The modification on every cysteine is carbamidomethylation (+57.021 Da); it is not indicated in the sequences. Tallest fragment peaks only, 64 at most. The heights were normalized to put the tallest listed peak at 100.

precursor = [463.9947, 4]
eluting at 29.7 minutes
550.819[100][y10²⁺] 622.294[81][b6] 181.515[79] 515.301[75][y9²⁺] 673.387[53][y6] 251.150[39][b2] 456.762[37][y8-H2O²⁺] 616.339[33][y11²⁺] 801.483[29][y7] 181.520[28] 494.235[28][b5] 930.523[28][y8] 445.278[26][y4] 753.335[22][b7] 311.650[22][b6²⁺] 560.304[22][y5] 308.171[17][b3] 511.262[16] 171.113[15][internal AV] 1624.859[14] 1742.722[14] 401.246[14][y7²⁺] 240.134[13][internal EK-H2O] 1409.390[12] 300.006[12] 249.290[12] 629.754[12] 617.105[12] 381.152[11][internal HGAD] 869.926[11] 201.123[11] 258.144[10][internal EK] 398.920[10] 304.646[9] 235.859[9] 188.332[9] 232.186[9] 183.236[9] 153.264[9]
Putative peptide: LHGADQMAVEKLDQGIK
How sure: 99%
Modifications: none
Elemental formula: C79H133N23O26S
Precursor mass error: -0.9 ppm
Bonds covered: 11 of 16
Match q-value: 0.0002
From protein: Transaldolase (CHLRE_01g032650v5, A0A2K3E6V1)
Protein's organism: Chlamydomonas reinhardtii

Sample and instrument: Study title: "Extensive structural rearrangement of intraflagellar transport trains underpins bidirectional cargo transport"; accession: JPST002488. The sample analysed here came from Chlamydomonas reinhardtii. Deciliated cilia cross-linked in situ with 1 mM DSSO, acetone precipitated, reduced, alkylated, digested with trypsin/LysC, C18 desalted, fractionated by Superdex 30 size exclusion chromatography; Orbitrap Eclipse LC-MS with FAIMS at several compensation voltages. Recorded for this sample: strain: CC-4422 (dhc1b-3, mt+); genotype: dhc1b-3 temperature-sensitive dynein-2 heavy chain mutant; material: cilia; treatment: 34 °C for 10 hours, in situ DSSO cross-linking; medium: Tris-acetate-phosphate (TAP); extract: DSSO cross-linked peptides, size exclusion chromatography fraction; fraction: SEC C4. Protease for the digest: trypsin. What were the spectra measured on? Orbitrap Eclipse.